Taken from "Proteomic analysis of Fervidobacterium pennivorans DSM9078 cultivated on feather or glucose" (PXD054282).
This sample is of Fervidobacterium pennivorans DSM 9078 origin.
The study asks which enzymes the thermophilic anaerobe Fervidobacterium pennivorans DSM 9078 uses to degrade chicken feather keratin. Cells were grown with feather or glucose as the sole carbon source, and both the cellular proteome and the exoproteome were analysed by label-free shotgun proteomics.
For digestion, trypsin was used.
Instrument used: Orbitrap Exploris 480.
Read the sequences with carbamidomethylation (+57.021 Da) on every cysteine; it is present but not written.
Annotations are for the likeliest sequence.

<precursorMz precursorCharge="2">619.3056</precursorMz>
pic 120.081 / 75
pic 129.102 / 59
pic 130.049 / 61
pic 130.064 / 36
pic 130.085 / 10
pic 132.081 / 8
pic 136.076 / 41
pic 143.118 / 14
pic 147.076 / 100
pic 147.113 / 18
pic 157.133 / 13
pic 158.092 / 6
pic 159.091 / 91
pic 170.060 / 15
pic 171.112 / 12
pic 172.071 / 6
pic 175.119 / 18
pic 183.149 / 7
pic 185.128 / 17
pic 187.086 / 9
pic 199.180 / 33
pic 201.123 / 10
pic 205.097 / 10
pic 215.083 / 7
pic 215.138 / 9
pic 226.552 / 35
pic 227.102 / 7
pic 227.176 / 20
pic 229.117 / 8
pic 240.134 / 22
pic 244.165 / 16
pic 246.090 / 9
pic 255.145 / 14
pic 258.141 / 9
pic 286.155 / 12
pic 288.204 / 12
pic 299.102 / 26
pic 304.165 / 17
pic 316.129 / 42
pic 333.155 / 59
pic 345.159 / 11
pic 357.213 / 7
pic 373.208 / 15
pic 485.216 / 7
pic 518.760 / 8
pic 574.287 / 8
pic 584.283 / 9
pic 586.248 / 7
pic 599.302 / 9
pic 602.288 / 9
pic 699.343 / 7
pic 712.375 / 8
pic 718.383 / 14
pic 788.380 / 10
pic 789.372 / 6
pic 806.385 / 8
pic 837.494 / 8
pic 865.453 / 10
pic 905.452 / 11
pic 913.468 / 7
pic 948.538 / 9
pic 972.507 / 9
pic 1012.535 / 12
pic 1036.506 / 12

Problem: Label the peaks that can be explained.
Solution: y1 +Q at 147.076; y2 +W at 333.155; b2 +EK at 258.141; b5 +NMV at 602.288; b7 +GF at 806.385; b8 +V at 905.452; y1-17 at 130.049; y2-17 at 316.129; b2-18 at 240.134; b4-18 at 485.216; b5-18 at 584.283; b7-18 at 788.380; internal GF at 205.097; internal NM at 246.090; internal VW at 286.155; internal VGF at 304.165; internal NMV at 345.159; Imm-F at 120.081; Imm-W at 159.091

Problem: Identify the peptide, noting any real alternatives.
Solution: EKNMVGFVWQ, probability 98%